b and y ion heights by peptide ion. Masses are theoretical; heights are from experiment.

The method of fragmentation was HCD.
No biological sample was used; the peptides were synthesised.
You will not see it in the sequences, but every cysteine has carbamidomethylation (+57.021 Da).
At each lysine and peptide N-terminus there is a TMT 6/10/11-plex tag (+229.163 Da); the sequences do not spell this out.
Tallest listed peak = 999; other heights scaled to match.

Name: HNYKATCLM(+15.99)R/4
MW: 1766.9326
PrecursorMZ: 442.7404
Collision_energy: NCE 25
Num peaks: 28
175.119 60 y1
184.118 50 b1++
241.140 260 b2++
298.138 60 y4++
322.154 50 y2
322.671 270 b3++
334.536 999 b4+++
348.662 70 y5++
358.215 559 b5+++
367.229 200 b1
384.181 10 y6++
391.898 130 b6+++
435.238 150 y3
445.241 60 b7+++
467.911 10 y9+++
481.272 210 b2
482.936 10 b8+++
501.300 190 b4++
531.948 10 b9+++
536.819 130 b5++
562.810 400 y7++
587.343 80 b6++
595.269 330 y4
644.335 90 b3
667.358 40 b7++
696.317 250 y5
701.363 30 y9++
767.354 250 y6

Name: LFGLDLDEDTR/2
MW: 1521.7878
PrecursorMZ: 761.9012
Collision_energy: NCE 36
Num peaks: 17
175.119 200 y1
276.167 999 y2
343.254 240 b1
391.194 40 y3
490.323 100 b2
520.236 150 y4
547.344 80 b3
660.428 60 b4
748.347 140 y6
775.455 240 b5
863.374 20 y7
888.539 20 b6
1003.566 80 b7
1033.480 30 y9
1132.609 20 b8
1180.548 50 y10
1247.636 90 b9

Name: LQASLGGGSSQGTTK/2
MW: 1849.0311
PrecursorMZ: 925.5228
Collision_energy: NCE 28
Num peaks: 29
343.254 999 b1
376.276 709 y1
471.313 899 b2
477.323 390 y2
542.350 729 b3
578.371 160 y3
629.382 669 b4
635.393 460 y4
742.466 749 b5
754.399 120 y14++
763.451 160 y5
799.488 350 b6
850.483 240 y6
856.509 220 b7
913.530 160 b8
937.515 150 y7
994.537 190 y8
1000.562 150 b9
1051.558 270 y9
1087.594 90 b10
1108.580 649 y10
1215.653 110 b11
1221.664 200 y11
1272.675 60 b12
1308.696 290 y12
1373.722 80 b13
1379.733 180 y13
1474.770 70 b14
1507.791 170 y14

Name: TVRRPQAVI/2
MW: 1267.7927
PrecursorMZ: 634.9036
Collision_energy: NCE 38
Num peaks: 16
132.102 67 y1
231.170 135 y2
331.218 189 b1
371.748 243 b4++
420.274 54 b5++
430.286 149 b2
469.798 108 y8++
484.304 270 b6++
519.822 554 b7++
527.319 270 y5
569.356 999 b8++
586.387 162 b3
683.420 419 y6
742.489 257 b4
839.541 67 b5
938.589 81 y8

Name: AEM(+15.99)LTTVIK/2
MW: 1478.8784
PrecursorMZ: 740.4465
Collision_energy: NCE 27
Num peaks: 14
301.207 420 b1
376.276 999 y1
430.250 609 b2
489.360 609 y2
577.285 160 b3
588.428 220 y3
689.476 360 y4
690.369 200 b4
790.524 340 y5
892.465 70 b6
903.608 160 y6
991.533 160 b7
1050.643 100 y7
1104.617 130 b8